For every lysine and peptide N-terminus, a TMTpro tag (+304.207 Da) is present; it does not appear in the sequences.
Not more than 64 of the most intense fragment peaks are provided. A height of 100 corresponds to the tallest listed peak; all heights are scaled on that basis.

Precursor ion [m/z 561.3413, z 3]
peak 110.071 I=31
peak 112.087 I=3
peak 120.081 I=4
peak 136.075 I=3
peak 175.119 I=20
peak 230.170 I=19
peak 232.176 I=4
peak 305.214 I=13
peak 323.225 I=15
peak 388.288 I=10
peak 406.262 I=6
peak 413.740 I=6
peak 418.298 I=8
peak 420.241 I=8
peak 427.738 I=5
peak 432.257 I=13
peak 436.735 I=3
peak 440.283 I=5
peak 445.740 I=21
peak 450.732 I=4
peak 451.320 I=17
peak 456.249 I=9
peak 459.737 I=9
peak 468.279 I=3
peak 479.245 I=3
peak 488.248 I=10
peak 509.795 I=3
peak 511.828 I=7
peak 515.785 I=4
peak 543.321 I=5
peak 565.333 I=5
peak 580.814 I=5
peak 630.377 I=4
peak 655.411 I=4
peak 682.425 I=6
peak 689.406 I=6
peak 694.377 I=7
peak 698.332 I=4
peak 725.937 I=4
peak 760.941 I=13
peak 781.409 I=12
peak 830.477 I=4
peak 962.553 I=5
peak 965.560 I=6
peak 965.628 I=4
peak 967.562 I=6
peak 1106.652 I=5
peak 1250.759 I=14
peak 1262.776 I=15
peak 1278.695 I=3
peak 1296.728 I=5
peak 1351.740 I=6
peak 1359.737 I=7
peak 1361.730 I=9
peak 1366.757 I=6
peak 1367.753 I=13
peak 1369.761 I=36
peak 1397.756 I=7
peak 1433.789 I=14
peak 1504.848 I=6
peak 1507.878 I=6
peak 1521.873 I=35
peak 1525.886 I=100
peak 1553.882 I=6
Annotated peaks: imm. R-NH3 (112.087) | y1 (175.119) | intact tag (305.214) | b1 (420.241) | y4 (432.257) | b4++ (511.828) | b7++ (682.425) | b8++ (725.937) | y8 (830.477) | b3 (965.628) | b6 (1250.759) | y9 (1262.776)
ID: DKIGVELSGR (confident, 99%)
Mods: only the fixed ones
Calculated mass: 1681.0020 Da
Share of listed intensity explained: 17%
Residues the ladder does not order: V5-E6

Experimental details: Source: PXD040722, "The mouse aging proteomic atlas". Sample origin: Mus musculus. The sample: strain: C57BL/6J; genotype: wild type; mixed in run: ages 6, 15, 24 and 30 months. Cleaved with trypsin. Run on Orbitrap Fusion Lumos.